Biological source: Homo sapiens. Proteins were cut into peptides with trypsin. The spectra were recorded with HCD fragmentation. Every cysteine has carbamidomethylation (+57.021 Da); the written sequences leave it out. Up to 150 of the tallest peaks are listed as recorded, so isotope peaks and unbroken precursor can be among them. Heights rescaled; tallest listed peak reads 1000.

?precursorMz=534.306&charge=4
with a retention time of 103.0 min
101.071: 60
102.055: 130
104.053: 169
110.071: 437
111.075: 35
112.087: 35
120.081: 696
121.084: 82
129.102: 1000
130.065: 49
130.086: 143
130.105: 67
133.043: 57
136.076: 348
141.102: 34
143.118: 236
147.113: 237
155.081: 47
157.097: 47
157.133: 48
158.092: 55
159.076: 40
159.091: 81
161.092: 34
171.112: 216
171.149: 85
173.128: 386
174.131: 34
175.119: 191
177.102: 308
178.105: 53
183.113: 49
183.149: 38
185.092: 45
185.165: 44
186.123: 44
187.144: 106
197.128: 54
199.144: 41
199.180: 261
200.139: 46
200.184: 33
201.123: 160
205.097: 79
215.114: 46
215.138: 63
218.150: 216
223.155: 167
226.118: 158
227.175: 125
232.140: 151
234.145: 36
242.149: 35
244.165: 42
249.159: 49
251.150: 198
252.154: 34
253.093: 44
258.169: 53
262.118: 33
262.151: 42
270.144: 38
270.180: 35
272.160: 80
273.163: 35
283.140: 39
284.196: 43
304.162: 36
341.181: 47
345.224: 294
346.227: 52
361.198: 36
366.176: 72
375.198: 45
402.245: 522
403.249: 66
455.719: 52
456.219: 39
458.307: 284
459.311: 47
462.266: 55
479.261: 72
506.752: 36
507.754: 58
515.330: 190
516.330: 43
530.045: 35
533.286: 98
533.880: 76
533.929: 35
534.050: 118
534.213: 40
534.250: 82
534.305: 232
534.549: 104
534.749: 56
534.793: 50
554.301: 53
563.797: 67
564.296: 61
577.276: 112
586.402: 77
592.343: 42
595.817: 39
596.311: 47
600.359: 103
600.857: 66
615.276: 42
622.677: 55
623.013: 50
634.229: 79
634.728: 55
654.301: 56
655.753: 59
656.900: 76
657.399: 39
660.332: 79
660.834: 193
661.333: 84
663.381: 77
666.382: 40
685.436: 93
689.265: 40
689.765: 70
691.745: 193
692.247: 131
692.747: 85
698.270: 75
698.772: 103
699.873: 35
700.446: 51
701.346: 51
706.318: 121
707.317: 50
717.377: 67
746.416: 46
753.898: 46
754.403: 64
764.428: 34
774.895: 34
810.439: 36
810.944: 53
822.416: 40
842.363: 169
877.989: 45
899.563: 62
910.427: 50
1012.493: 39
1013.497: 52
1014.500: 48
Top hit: KKFMGTELN[Deamidated]GKTLGILGLGR
Match probability: 0.99
Modifications: deamidation on N9 | Elemental formula: C95H164N26O27S | Monoisotopic mass: 2133.1980 Da | Precursor neutral mass: 2133.195 Da | Residues the ladder does not order: F3-E7, N9-K11, T12-L13
Assignments: y1+ at 175.119; y2+ at 232.140; y3+ at 345.224; y4+ at 402.245; y5+ at 515.330; y5++ at 258.169; y7+ at 685.436; y9+ at 899.563; y12++ at 600.359; y13++ at 656.900; b2++ at 129.102; b7+ at 822.416; b14++ at 753.898; b15++ at 810.439; y1-NH3+ at 158.092; y2-NH3+ at 215.114; b12-NH3++ at 660.332; prec-NH3++++ at 530.045; prec++++ at 534.305; internal TLG at 272.160; internal LGI at 284.196; imm E at 102.055; imm M at 104.053; imm R-NH3 at 112.087; imm F at 120.081; imm F iso1 at 121.084; internal TLG iso1 at 273.163; y3+ iso1 at 346.227; y4+ iso1 at 403.249; y5+ iso1 at 516.330; y12++ iso1 at 600.857; y13++ iso1 at 657.399; b14++ iso1 at 754.403; b15++ iso1 at 810.944